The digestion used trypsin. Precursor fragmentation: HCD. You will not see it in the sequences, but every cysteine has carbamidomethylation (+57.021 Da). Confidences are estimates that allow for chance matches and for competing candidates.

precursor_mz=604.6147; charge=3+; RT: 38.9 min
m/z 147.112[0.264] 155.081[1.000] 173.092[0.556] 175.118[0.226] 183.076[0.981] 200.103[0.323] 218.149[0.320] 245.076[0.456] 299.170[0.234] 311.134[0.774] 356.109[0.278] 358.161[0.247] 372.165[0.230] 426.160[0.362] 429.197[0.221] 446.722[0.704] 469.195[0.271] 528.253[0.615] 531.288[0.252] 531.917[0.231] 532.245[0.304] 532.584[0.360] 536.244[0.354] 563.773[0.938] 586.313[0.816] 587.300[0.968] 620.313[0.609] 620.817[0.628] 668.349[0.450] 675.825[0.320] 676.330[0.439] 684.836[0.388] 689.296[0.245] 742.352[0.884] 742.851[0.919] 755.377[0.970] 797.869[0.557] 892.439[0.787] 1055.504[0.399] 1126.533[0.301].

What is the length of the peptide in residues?
Its length is 16 residues.

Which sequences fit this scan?
#1 EAQDELAYHSHQNAAK - 0.99

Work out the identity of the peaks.
y(1) = 147.11, a(2) = 173.09, b(2)-H2O = 183.08, int. AQ = 200.10, y(2) = 218.15, int. DE = 245.08, b(3)-H2O = 311.13, int. DEL = 358.16, int. AYH = 372.17, b(4)-H2O = 426.16, int. DELA = 429.20, y(8)^2 = 446.72, y(9)^2 = 528.25, y(5) = 531.29, y(10)^2 = 563.77, y(11)^2 = 620.31, y(11)^2 isotope = 620.82, y(6) = 668.35, y(12)-H2O^2 = 675.83, y(12)-NH3^2 = 676.33, y(12)^2 = 684.84, y(13)^2 = 742.35, y(13)^2 isotope = 742.85, y(7) = 755.38, y(14)-NH3^2 = 797.87, y(8) = 892.44, y(9) = 1055.50, y(10) = 1126.53